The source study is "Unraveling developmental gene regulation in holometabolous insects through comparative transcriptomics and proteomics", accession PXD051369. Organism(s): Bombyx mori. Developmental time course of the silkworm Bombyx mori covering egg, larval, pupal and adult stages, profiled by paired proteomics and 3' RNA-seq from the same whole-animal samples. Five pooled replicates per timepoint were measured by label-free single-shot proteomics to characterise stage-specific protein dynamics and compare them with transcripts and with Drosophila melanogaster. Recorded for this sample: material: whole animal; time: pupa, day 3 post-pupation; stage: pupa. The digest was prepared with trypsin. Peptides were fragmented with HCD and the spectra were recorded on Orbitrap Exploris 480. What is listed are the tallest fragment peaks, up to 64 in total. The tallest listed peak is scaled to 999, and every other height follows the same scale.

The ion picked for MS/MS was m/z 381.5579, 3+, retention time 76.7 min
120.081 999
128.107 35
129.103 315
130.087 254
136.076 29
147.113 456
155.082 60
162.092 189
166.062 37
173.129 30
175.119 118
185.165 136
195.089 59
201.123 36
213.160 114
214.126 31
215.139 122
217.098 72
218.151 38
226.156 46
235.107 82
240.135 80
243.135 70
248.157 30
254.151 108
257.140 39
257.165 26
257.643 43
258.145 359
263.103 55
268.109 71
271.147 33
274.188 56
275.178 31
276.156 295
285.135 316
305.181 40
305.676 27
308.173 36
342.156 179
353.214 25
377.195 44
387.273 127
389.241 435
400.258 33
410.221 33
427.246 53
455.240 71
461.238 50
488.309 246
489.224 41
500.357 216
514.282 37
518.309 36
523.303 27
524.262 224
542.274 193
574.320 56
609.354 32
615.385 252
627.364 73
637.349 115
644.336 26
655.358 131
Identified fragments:
147.11: y1
276.16: y2
389.24: y3
488.31: y4
285.14: b2
342.16: b3
455.24: b4
542.27: b5
655.36: b6
129.10: y1-H2O
130.09: y1-NH3
258.15: y2-H2O
524.26: b5-H2O
637.35: b6-H2O
257.14: a2
427.25: a4
514.28: a5
627.36: a6
173.13: internal LS-CO
185.17: internal LV-CO
195.09: internal HG
201.12: internal LS
213.16: internal LV
215.14: internal LE-CO
243.14: internal LE
308.17: internal HGL
120.08: F immonium
Peptide: FHGLSLVLEK - near certain, 99%
PTMs: none | Error: +2.0 ppm | Intensity explained: 70% | Bonds covered: 8 of 9 | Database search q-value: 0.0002 | Protein match: CHK kinase-like domain-containing protein (101742632, A0A8R1WI00) | Protein's organism: Bombyx mori | Measured neutral mass: 1141.652 Da